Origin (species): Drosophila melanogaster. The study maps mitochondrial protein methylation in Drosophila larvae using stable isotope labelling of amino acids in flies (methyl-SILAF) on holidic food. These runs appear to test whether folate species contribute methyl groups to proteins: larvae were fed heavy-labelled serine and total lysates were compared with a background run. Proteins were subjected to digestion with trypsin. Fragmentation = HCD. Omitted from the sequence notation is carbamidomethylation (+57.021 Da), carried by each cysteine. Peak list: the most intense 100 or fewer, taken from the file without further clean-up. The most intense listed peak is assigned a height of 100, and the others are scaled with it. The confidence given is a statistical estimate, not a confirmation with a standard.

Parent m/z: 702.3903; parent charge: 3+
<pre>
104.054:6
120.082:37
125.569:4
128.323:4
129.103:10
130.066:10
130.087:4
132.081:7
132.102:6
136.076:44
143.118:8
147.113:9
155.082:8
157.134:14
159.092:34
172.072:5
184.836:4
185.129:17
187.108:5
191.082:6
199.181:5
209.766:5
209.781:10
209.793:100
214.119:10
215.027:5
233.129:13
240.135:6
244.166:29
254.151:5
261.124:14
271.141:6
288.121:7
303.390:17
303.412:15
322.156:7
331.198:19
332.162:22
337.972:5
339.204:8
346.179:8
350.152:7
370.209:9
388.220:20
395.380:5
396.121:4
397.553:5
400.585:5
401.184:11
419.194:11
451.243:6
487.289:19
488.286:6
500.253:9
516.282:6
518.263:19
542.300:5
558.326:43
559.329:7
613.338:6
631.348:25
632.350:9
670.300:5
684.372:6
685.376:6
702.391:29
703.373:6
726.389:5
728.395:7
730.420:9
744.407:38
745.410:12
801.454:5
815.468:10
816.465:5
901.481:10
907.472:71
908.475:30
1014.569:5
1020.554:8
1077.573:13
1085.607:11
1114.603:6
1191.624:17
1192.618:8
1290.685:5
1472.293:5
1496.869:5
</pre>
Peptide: IAPYASVIVNGIYWAVGSPK
Certainty: 99%
Modified residues: none
Share of listed intensity explained: 63%
Cleavages seen: 14 of 19
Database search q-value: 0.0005
Order not shown by the fragments: I1-A2, P3-A5, S6-I8
What each peak is: 147.113 -> y1 | 244.166 -> y2 | 331.198 -> y3 | 388.220 -> y4 | 487.289 -> y5 | 558.326 -> y6 | 744.407 -> y7 | 907.472 -> y8 | 1020.554 -> y9 | 1077.573 -> y10 | 1191.624 -> y11 | 1290.685 -> y12 | 185.129 -> b2 | 516.282 -> b5 | 815.468 -> b8 | 1085.607 -> b11 | 129.103 -> y1-H2O | 130.087 -> y1-NH3 | 370.209 -> y4-H2O | 726.389 -> y7-H2O | 684.372 -> b7-H2O | 157.134 -> a2 | 488.286 -> a5 | 702.391 -> prec(3+) | 172.072 -> int. NG | 187.108 -> int. SV | 214.119 -> int. VN | 233.129 -> int. PY-CO | 261.124 -> int. PY | 271.141 -> int. VNG | 322.156 -> int. YW-CO | 332.162 -> int. APY | 350.152 -> int. YW | 419.194 -> int. PYAS | 518.263 -> int. PYASV | 631.348 -> int. PYASVI | 136.076 -> Imm-Y | 159.092 -> Imm-W | 559.329 -> y6 13C | 632.350 -> int. PYASVI 13C | 745.410 -> y7 13C | 816.465 -> b8 13C | 908.475 -> y8 13C | 1192.618 -> y11 13C